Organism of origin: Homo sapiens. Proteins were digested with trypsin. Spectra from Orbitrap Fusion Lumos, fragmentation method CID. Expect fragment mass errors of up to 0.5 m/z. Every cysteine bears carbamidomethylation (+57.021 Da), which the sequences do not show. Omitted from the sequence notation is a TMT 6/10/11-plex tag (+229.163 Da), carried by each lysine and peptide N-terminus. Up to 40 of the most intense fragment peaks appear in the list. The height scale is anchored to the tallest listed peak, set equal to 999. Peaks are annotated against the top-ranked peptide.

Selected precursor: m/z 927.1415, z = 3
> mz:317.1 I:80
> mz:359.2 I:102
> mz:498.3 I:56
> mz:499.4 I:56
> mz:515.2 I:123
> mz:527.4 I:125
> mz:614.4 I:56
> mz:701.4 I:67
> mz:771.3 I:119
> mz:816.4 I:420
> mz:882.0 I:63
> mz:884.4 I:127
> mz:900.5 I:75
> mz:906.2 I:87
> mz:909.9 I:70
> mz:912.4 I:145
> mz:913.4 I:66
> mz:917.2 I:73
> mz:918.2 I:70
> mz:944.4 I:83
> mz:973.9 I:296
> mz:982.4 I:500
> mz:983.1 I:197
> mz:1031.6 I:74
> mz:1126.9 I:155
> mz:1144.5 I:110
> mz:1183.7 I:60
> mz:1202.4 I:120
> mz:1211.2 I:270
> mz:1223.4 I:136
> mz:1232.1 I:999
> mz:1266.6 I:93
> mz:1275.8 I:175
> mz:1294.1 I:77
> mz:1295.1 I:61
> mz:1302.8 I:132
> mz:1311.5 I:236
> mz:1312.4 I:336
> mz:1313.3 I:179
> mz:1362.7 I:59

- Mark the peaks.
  [(317.1, "b1"), (359.2, "y3"), (498.3, "y4-NH3"), (515.2, "y4"), (527.4, "b3"), (614.4, "b4"), (771.3, "y7-NH3"), (816.4, "b6"), (884.4, "y8-NH3"), (944.4, "b7"), (973.9, "y18-NH3^2+ or y18-H2O^2+"), (982.4, "y18^2+"), (1126.9, "y21^2+"), (1144.5, "b9"), (1183.7, "y22^2+"), (1202.4, "b21-H2O^2+ or b21-NH3^2+"), (1211.2, "b21^2+"), (1232.1, "y23^2+"), (1294.1, "b23-H2O^2+"), (1362.7, "b11")]

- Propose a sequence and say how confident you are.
  SPISSDQSLSMTSNTILSADRPSR - 0.99

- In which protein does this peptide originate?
  Mediator of RNA polymerase II transcription subunit 1 (MED1, Q15648), residues 1536 to 1559.

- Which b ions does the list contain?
  b1, b3, b4, b6, b7, b9, b11 and b21.

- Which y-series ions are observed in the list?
  y3, y4, y18, y21, y22 and y23.